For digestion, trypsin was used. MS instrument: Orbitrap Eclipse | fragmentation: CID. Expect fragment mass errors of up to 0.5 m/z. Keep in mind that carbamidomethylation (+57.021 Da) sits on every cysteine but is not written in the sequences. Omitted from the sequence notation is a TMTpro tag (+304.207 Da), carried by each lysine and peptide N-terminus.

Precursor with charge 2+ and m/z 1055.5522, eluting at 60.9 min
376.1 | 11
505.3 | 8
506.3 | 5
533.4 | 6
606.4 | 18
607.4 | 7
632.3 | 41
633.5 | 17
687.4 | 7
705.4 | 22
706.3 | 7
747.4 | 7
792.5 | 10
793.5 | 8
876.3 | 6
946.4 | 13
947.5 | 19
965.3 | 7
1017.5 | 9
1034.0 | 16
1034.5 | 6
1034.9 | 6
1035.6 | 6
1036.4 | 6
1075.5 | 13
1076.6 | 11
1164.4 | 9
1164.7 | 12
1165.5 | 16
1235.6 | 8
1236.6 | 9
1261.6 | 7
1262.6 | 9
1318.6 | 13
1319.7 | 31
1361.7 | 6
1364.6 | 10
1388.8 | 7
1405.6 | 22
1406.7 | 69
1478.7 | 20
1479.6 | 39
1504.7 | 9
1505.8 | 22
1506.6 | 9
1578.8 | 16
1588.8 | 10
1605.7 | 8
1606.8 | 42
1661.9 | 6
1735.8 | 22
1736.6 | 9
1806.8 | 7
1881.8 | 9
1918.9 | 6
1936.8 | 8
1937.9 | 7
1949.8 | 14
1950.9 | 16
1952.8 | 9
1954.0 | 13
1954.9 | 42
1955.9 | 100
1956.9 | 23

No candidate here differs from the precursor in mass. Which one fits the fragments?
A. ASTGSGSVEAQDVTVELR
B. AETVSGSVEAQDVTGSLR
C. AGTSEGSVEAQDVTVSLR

B (AETVSGSVEAQDVTGSLR). The number of matched b and y ions is 1 for A, 20 for B and 2 for C.

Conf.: near certain
Marked peaks:
376.1	b_1
505.3	b_2
533.4	y_5
606.4	b_3
607.4	b_3 M+1
632.3	y_6
633.5	y_6 M+1
687.4	b_4-H2O
705.4	b_4
706.3	b_4 M+1
747.4	y_7
792.5	b_5
946.4	y_9
1017.5	b_8-H2O
1035.6	b_8
1075.5	y_10
1076.6	y_10 M+1
1164.4	b_9
1235.6	b_10
1261.6	y_12
1318.6	y_13
1405.6	y_14
1478.7	b_12
1504.7	y_15
1588.8	y_16-NH3
1605.7	y_16
1661.9	b_14-NH3
1735.8	b_15
1736.6	b_15 M+1
1918.9	b_17-NH3